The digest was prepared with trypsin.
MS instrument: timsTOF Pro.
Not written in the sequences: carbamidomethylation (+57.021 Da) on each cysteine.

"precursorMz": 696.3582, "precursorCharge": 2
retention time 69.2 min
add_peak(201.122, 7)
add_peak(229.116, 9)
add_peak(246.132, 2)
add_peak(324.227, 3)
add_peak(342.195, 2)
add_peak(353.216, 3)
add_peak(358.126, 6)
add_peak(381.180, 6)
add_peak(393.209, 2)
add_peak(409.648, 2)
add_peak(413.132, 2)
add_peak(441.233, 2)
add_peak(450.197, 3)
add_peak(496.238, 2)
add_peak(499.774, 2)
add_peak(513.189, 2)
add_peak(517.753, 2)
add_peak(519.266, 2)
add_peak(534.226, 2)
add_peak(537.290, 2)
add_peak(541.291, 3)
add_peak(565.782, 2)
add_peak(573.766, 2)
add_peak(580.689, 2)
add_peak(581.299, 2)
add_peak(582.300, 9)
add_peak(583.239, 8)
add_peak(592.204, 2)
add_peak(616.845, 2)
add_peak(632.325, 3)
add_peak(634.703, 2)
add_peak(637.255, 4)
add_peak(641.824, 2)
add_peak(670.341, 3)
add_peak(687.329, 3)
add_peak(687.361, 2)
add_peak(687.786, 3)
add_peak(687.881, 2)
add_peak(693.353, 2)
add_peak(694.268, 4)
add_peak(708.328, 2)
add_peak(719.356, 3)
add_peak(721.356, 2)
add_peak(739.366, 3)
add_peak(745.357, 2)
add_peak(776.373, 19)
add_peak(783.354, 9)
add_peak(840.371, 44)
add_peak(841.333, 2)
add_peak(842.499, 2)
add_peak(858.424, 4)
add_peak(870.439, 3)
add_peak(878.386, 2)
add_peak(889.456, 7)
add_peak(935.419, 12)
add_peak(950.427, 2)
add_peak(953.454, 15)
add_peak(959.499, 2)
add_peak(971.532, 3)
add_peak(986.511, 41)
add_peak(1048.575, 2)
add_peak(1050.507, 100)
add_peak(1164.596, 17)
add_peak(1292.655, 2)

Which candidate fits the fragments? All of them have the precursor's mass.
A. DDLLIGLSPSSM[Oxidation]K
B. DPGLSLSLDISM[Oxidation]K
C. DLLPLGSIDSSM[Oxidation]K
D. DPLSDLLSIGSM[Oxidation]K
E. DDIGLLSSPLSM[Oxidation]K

DLLPLGSIDSSM[Oxidation]K, choice C. In terms of matched b and y ions, the counts are 2 for A, 2 for B, 8 for C, 1 for D and 2 for E.

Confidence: firm
Annotation:
m/z 1050.51: y10+
m/z 840.37: y8+
m/z 986.51: y10-CH4SO+
m/z 776.37: y8-CH4SO+
m/z 953.45: y9+
m/z 783.35: y7+
m/z 229.12: b2+
m/z 582.30: y11++
m/z 583.24: y5+
m/z 889.46: y9-CH4SO+
m/z 201.12: a2+
m/z 381.18: y3+
m/z 632.33: y6-CH4SO+
m/z 324.23: int LLP
m/z 719.36: y7-CH4SO+
m/z 450.20: y4-H2O+
m/z 342.20: b3+
m/z 687.36: parent-H2O++